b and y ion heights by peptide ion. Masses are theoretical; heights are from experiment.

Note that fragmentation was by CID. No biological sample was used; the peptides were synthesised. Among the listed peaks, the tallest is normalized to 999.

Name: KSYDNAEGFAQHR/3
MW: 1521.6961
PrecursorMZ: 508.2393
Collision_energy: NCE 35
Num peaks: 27
175.119 40 y1
220.622 10 y3^2
256.140 50 y4^2
312.178 80 y2
329.675 60 y5^2
340.156 10 b6^2
358.185 220 y6^2
422.707 60 y7^2
433.188 20 b8^2
440.236 180 y3
458.225 20 y8^2
494.225 90 b4
511.274 30 y4
515.247 50 y9^2
542.241 20 b10^2
572.760 70 y10^2
608.267 40 b5
654.292 200 y11^2
658.342 100 y5
674.799 60 b12^2
679.305 90 b6
697.808 999 y12^2
715.363 260 y6
808.347 60 b7
844.406 40 y7
865.369 90 b8
1012.437 30 b9

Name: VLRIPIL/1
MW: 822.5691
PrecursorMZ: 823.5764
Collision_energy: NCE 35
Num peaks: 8
342.239 200 y3
369.261 999 b3
455.323 90 y4
482.345 460 b4
579.398 100 b5
611.424 160 y5
692.482 500 b6
724.508 20 y6

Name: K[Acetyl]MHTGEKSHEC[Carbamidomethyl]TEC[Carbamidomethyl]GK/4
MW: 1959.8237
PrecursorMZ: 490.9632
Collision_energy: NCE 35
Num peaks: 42
147.113 20 y1
180.758 20 b4^3
204.134 60 y2
270.634 20 b4^2
285.478 10 b7^3
297.631 20 y5^2
299.144 20 b5^2
302.153 150 b2
340.801 30 y8^3
360.175 60 b9^3
364.165 300 y3
369.811 30 y9^3
377.647 80 y6^2
403.189 250 b10^3
412.510 669 y10^3
427.713 50 b7^2
439.212 190 b3
442.168 200 y7^2
455.524 10 y11^3
456.533 380 b11^3
471.229 140 b8^2
474.531 470 y12^3
508.214 380 y13^3
510.697 50 y8^2
533.229 160 b13^3
540.260 859 b4
554.213 999 y9^2
586.573 90 b14^3
594.255 420 y5
597.281 529 b5
604.280 130 b10^2
605.580 130 b15^3
618.261 80 y10^2
682.782 60 y11^2
684.295 20 b11^2
711.293 170 y12^2
726.324 110 b6
734.819 50 b12^2
754.286 250 y6
761.817 170 y13^2
883.328 80 y7
1107.419 20 y9

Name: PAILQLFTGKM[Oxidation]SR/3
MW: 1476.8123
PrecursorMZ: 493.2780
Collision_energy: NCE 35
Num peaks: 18
169.097 100 b2
282.181 60 b3
297.655 10 y5^2
348.179 40 y6^2
395.265 20 b4
409.186 20 y3
421.713 50 y7^2
478.255 70 y8^2
523.324 30 b5
542.284 140 y9^2
594.303 40 y5
598.826 460 y10^2
636.408 60 b6
655.368 999 y11^2
690.887 529 y12^2
695.350 70 y6
842.419 30 y7
955.503 10 y8

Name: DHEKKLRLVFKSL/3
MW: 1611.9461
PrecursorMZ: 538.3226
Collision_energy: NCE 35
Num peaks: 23
219.134 250 y2
253.093 285 b2
347.229 36 y3
382.136 178 b3
431.779 71 y7^2
454.259 178 b7^2
488.321 428 y8^2
494.297 820 y4
510.231 535 b4
510.801 713 b8^2
552.369 143 y9^2
560.335 143 b9^2
593.366 36 y5
616.416 357 y10^2
633.870 321 b10^2
638.326 36 b5
680.937 535 y11^2
697.917 999 b11^2
706.450 71 y6
741.433 428 b12^2
749.467 36 y12^2
751.410 71 b6
1119.663 36 b9

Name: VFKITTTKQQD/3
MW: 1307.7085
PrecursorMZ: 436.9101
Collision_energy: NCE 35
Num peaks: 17
134.045 71 y1
247.144 214 b2
295.189 71 b5^2
310.156 107 y5^2
345.713 178 b6^2
360.680 71 y6^2
396.237 71 b7^2
411.204 178 y7^2
518.257 178 y4
524.313 250 b9^2
531.793 820 y9^2
588.343 392 b10^2
589.371 357 b5
605.327 999 y10^2
619.305 285 y5
690.419 71 b6
720.352 71 y6

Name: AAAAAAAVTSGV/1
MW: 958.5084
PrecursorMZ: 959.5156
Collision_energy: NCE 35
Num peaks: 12
356.193 57 b5
427.230 138 b6
498.267 333 b7
533.293 34 y6
597.336 999 b8
604.330 34 y7
675.367 34 y8
698.383 574 b9
746.404 23 y9
785.415 402 b10
817.441 34 y10
842.437 379 b11

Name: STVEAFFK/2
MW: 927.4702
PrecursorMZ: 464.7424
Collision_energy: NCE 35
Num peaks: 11
189.087 262 b2
288.155 48 b3
294.181 71 y2
370.703 262 y6^2
417.198 71 b4
421.226 71 y7^2
441.250 71 y3
512.287 166 y4
641.329 452 y5
740.398 999 y6
782.372 24 b7

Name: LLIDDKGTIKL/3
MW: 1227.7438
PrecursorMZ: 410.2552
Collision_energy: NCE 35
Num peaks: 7
227.175 130 b2
387.740 120 y7^2
445.253 60 y8^2
455.286 20 b4
501.795 999 y9^2
549.332 10 b10^2
558.337 90 y10^2

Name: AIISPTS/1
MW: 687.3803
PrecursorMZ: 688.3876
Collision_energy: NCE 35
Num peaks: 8
207.098 20 y2
298.213 40 b3
304.150 999 y3
385.245 230 b4
391.182 559 y4
482.297 70 b5
504.266 220 y5
583.345 280 b6